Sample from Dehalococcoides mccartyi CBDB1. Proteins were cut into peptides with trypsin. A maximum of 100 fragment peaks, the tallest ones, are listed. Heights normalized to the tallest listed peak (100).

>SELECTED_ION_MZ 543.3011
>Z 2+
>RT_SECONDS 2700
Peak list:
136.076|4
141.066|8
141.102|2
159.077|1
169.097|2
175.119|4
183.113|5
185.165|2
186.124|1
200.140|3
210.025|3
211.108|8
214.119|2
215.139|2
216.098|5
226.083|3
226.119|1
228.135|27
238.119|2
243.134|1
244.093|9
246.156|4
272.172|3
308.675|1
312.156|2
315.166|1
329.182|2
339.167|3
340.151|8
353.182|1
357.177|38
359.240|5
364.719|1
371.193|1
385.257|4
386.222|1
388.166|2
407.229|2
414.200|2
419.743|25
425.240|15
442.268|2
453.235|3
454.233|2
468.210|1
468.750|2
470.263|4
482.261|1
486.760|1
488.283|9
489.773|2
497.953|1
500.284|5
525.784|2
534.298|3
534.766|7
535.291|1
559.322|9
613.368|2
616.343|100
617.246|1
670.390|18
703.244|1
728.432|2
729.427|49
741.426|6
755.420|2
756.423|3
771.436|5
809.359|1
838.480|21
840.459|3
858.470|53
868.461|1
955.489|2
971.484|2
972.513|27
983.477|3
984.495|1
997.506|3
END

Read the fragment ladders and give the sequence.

The neutral mass calculated from the precursor m/z 543.3011 and charge 2+ is 1084.588 Da.

Start at 19.018 (water plus a proton) and follow the y series from the C-terminus:
y1 175.119: +156.101 = R
y2 246.156: +71.037 = A
y3 359.240: +113.084 = L/I
y4 488.283: +129.043 = E
y5 559.322: +71.039 = A
y6 616.343: +57.021 = G
y7 729.427: +113.084 = L/I
y8 858.470: +129.043 = E
y9 972.513: +114.043 = N
Taking the last y ion from MH+ leaves 113.08 = L/I

In the b series, reading runs from the N-terminus and begins at a proton (1.007):
b2 228.135: +227.128 = a gap that may be A + R, or L/I + N, or Q + V (this step gives no order)
b3 357.177: +129.042 = E
b4 470.263: +113.086 = L/I

The peptide that matches is INELGAEIAR, with a calculated mass of 1084.588 Da. Caveat: nothing in these steps tells L from I.

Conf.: near certain, 99%
Labelled peaks:
  616.343 y6
  858.470 y8
  729.427 y7
  357.177 b3
  228.135 b2
  972.513 y9
  559.322 y5
  488.283 y4
  244.093 NE internal
  211.108 b2-NH3
  340.151 b3-NH3
  359.240 y3
  216.098 NE-CO internal
  175.119 y1
  246.156 y2
  470.263 b4
  200.140 a2
  339.167 b3-H2O
  453.235 b4-NH3
  534.298 prec-H2O++
  226.083 NE-H2O internal
  329.182 a3
  442.268 a4
  955.489 y9-NH3
  215.139 EL-CO internal
  414.200 NELG internal
  486.760 y9++
  243.134 EL internal
  371.193 ELGA internal
  308.675 y6++